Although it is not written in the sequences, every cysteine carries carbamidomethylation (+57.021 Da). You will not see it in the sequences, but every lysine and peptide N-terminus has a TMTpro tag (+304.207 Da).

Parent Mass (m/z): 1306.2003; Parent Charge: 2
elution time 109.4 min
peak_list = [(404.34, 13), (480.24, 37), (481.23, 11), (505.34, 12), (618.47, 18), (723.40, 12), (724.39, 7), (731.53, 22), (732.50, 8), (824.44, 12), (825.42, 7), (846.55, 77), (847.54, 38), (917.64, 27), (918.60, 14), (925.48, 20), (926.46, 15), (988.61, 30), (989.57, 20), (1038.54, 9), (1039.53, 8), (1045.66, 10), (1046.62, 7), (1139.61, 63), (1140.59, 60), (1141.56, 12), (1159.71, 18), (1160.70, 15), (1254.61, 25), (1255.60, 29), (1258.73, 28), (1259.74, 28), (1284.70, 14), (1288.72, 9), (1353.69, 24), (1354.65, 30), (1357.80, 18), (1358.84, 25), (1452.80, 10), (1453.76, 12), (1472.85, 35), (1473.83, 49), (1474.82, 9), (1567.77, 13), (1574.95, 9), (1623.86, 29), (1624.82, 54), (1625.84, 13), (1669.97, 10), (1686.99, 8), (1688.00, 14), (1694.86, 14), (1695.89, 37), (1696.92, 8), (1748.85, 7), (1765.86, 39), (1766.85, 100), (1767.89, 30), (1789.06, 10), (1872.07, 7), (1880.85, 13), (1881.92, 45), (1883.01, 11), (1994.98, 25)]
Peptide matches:
1) VTLLDAAGNVVDTLTTGADGTFR, 99%
Modifications: only the fixed ones; Chemical formula: C107[13C]7H188N28[15N]2O39; Calculated mass: 2610.3826 Da; Share of listed intensity explained: 55%; Bond coverage: 17 of 22; Source protein: alpha-amylase (KY5_6796, A0A291QK14); Residues: 748-770; Species: Streptomyces formicae; Order not shown by the fragments: G17-D19, G20-R23
Ions assigned:
404.34,b1
480.24,y4
481.23,y4 M+1
505.34,b2
618.47,b3
723.40,y7
724.39,y7 M+1
731.53,b4
732.50,b4 M+1
824.44,y8
825.42,y8 M+1
846.55,b5
847.54,b5 M+1
917.64,b6
918.60,b6 M+1
925.48,y9
926.46,y9 M+1
988.61,b7
989.57,b7 M+1
1038.54,y10
1045.66,b8
1046.62,b8 M+1
1139.61,y11
1159.71,b9
1160.70,b9 M+1
1254.61,y12
1258.73,b10
1353.69,y13
1357.80,b11
1452.80,y14
1472.85,b12
1623.86,y16
1669.97,b14-NH3
1686.99,b14
1694.86,y17
1748.85,y18-NH3
1765.86,y18
1872.07,b16-NH3
1880.85,y19

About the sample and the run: Origin (species): Streptomyces formicae. Conditions of this sample: material: whole-cell biomass; medium: SFM agar; time: 5 days growth. The protease here was trypsin. These are CID spectra acquired on Orbitrap Eclipse. The fragment scans are low resolution (about ±0.5 m/z).